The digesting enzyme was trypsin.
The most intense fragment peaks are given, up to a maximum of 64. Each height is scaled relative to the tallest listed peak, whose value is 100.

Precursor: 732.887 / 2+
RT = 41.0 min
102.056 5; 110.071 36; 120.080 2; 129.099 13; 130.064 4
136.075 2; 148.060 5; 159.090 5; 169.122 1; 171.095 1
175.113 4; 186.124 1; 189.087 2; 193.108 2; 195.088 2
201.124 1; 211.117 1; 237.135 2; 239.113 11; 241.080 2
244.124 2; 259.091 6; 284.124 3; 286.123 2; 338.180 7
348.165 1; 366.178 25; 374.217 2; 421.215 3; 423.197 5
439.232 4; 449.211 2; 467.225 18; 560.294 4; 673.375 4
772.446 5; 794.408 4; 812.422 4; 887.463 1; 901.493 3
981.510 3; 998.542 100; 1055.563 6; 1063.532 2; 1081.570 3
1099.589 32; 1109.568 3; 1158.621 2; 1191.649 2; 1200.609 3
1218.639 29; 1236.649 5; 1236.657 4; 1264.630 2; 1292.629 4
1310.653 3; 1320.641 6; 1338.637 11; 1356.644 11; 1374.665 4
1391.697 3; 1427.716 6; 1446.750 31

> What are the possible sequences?
(+42.01)-SVHTPEVLWAQR [confident]

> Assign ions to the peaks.
102.06 (a1), 110.07 (imm(H)), 159.09 (imm(W)), 201.12 (a2), 211.12 (internal-HT-CO), 237.14 (internal-VH), 239.11 (internal-HT), 338.18 (a3), 348.17 (b3-H2O), 366.18 (b3), 374.22 (y3), 439.23 (a4), 449.21 (b4-H2O), 467.23 (b4), 560.29 (y4), 673.38 (y5), 772.45 (y6), 887.46 (b8-H2O), 901.49 (y7), 981.51 (y8-NH3), 998.54 (y8), 1081.57 (y9-H2O), 1099.59 (y9), 1218.64 (y10-H2O), 1236.65 (y10)